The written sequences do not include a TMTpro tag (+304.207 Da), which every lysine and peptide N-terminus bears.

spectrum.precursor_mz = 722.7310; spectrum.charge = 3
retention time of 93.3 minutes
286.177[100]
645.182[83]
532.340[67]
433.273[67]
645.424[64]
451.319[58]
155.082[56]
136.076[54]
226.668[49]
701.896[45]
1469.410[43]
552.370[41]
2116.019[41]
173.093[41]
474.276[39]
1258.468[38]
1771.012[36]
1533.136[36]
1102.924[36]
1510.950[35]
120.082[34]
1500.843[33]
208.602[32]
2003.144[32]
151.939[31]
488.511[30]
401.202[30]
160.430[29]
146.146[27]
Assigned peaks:
| m/z | ion |
|---|---|
| 136.076 | Y immonium |
| 286.177 | y_3 |
| 433.273 | b_1 |
| 532.340 | b_2 |
| 645.424 | b_3 |
Candidates:
1. QVLSNTLDNIAYIMPGL [high]
Modifications: only the fixed ones
Molecular formula: C91[13C]7H161N21[15N]2O29S
Error: -0.7 ppm
Intensity explained: 27%
Cleavages seen: 4 of 16
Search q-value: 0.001
From protein: HMG domain-containing protein 4 (HMGXB4, Q9UGU5)
Location: 585-601
Taxon: Homo sapiens
Observed mass: 2165.171 Da
Order not fixed by the main ion series: S4-M14, P15-L17

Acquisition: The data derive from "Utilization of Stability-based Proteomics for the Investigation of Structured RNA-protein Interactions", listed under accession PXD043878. The sample originates from Homo sapiens. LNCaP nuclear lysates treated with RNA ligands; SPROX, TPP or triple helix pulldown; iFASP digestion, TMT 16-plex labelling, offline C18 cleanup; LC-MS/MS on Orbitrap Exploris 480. Sample details: strain: LNCaP; material: nuclear lysate. Digestion of the proteins employed trypsin. How were the spectra acquired? On Orbitrap Exploris 480, using HCD.